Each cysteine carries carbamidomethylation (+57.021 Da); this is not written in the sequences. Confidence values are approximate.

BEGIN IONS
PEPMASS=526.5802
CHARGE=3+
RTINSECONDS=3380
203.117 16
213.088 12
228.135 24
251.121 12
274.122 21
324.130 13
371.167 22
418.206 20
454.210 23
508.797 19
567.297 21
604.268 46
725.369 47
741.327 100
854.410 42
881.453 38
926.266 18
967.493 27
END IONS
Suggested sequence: NAFM[Oxidation]MLIHADQDR
Assignment confidence: 55%
Alternatives: NAFMM[Oxidation]LIHADQDR, 35%
Source protein: Coatomer subunit beta (COPB1, P53618) | Residues: 192-204 | Measured neutral mass: 1576.719 Da
Peaks accounted for (top candidate): y6 (741.327), y5 (604.268), y7 (854.410), y8 (967.493), y6^2 (371.167), y3 (418.206), HAD internal (324.130)

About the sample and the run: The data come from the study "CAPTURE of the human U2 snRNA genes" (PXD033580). Sample origin: Homo sapiens. Sample details: strain: HEK293 stably expressing dCas9BAP and BirA; material: crosslinked chromatin; treatment: DSE guide RNA (G3); time: 24 h after guide transfection; extract: streptavidin pull-down of biotinylated dCas9. Digestion enzyme: trypsin. Instrument: Q Exactive, HCD.